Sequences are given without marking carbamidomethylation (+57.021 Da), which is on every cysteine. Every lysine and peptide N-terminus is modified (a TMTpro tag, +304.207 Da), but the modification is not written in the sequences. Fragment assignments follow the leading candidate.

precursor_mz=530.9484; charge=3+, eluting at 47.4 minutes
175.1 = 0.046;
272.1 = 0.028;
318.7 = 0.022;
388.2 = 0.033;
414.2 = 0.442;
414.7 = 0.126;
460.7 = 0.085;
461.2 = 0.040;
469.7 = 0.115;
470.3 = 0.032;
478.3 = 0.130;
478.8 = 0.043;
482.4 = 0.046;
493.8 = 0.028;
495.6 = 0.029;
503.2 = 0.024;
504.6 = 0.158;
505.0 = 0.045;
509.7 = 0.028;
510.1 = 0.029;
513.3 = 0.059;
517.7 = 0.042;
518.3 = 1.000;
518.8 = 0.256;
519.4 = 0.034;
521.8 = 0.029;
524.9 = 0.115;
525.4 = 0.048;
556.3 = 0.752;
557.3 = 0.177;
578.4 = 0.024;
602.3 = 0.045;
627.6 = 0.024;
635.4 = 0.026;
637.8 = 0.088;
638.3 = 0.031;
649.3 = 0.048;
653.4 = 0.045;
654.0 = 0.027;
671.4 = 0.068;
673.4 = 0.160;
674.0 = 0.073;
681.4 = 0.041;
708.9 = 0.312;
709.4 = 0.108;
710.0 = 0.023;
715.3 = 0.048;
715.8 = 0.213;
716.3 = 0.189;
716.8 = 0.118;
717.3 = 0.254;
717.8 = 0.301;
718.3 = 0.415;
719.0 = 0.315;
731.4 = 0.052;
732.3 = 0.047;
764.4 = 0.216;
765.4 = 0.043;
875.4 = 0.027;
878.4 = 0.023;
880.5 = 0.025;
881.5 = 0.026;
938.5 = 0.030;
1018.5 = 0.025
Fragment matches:
175.1 → y1 +R
388.2 → y4 +AAA
556.3 → y6 +PA
671.4 → y7 +D
414.2 → y8^2 +R
578.4 → b2 +SW
649.3 → b3 +A
764.4 → b4 +D
460.7 → b5^2 +R
518.3 → b6^2 +D
602.3 → b8^2 +PA
637.8 → b9^2 +A
673.4 → b10^2 +A
708.9 → b11^2 +A
557.3 → y6+i
765.4 → b4+i
Ranked matches: {"SWADRDPAAAAR": 0.99}
Mods: only the fixed ones
Elemental formula: C62[13C]7H108N20[15N]2O21
Theoretical neutral mass: 1589.8235 Da
Matched intensity: 47%
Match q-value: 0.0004
Protein's organism: Streptomyces formicae
Residues whose order the peaks leave open: S1-W2, P7-A8

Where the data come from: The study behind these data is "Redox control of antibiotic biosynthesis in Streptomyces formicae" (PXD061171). The sample material stems from Streptomyces formicae. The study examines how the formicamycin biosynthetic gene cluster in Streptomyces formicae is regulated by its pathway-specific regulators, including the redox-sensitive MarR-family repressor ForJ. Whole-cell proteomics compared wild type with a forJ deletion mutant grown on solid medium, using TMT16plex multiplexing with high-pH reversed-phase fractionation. Sample details: material: whole-cell biomass; medium: SFM agar; time: 5 days growth. Peptides were produced with trypsin as the protease. Acquisition: CID on Orbitrap Eclipse. Expect fragment mass errors of up to 0.5 m/z.